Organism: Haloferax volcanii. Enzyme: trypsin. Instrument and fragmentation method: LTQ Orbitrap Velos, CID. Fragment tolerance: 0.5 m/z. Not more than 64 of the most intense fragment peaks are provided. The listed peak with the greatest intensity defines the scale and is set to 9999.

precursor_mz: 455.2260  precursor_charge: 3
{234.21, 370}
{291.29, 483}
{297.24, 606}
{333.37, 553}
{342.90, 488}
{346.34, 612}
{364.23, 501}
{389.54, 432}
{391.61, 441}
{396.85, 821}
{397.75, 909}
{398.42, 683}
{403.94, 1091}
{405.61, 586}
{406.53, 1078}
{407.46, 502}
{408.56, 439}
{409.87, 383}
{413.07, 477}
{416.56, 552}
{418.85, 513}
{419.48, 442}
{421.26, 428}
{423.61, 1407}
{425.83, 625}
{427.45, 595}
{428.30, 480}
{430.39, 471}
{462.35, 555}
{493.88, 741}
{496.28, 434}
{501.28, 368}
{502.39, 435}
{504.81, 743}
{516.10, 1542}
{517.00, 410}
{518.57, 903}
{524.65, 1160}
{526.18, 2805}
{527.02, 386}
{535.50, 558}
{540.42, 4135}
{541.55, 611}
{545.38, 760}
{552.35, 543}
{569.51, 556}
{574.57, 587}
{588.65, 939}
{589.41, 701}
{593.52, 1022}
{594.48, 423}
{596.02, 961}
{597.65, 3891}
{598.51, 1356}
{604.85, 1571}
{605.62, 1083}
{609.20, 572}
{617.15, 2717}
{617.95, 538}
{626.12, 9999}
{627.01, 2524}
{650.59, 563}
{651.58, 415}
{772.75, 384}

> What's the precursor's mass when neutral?
Neutral mass = 3 × (m/z − 1.00728) = 1362.656 Da.

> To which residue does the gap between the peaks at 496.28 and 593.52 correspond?
Gap: 97.24 | Match: proline (P) | Residue mass: 97.05

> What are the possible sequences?
LGYHQDGPYVSK
Certainty: very strong

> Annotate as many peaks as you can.
626.12 y11^2+ | 597.65 y10^2+ | 516.10 y9^2+ or b9^2+ | 593.52 y5 | 496.28 y4 | 594.48 y5 isotope | 234.21 y2

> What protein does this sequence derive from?
tRNA carboxymethyluridine synthase (JK351_16250, A0A8T5D2H9), residues 539 to 550; number of other genes with the same peptide: 3.

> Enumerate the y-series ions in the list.
y2, y4, y5, y10 and y11.

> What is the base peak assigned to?
Peak m/z 626.12 -> y11^2+: the last 11 residues (GYHQDGPYVSK), charge 2+.

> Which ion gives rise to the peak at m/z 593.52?
m/z 593.52: y5, the last 5 residues (PYVSK), charge 1+.